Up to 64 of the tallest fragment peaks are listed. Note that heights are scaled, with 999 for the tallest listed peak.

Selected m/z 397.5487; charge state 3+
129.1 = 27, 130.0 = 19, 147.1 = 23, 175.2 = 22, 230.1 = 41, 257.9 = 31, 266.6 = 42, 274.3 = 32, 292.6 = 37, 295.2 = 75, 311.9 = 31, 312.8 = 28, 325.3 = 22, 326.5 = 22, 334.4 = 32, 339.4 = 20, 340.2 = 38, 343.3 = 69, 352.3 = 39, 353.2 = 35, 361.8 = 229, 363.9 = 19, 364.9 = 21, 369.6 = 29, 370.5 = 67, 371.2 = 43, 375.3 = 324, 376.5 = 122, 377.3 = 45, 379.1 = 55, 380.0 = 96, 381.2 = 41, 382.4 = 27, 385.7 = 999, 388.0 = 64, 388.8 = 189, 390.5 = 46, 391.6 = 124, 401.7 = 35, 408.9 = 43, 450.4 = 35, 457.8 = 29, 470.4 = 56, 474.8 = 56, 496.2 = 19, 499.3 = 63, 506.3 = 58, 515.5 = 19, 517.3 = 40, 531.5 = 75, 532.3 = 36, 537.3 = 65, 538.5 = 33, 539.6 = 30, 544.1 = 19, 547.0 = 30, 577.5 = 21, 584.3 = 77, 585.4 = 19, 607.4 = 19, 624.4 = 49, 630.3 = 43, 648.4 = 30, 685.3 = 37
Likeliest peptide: VRDVNTMTVR
Confidence: 99%
Also possible: none
Elemental formula: C48H87N17O16S
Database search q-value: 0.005
Observed mass: 1189.624 Da
Residues the ladder does not order: V1-D3
Labelled peaks:
* 175.2 = y1+
* 274.3 = y2+
* 371.2 = b3+
* 375.3 = y3+
* 391.6 = p-H2O+++
* 470.4 = b4+
* 506.3 = y4+
* 584.3 = b5+
* 585.4 = b5+ 13C
* 607.4 = y5+

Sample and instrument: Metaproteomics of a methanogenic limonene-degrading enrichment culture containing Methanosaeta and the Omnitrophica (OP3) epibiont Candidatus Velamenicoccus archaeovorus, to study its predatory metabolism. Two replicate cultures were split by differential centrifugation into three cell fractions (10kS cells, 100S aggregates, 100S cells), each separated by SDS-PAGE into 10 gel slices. The enzyme used for digestion was trypsin. Fragment spectra were generated by CID and measured on LTQ Orbitrap Velos. MS2 resolution: low (0.5 m/z tolerance).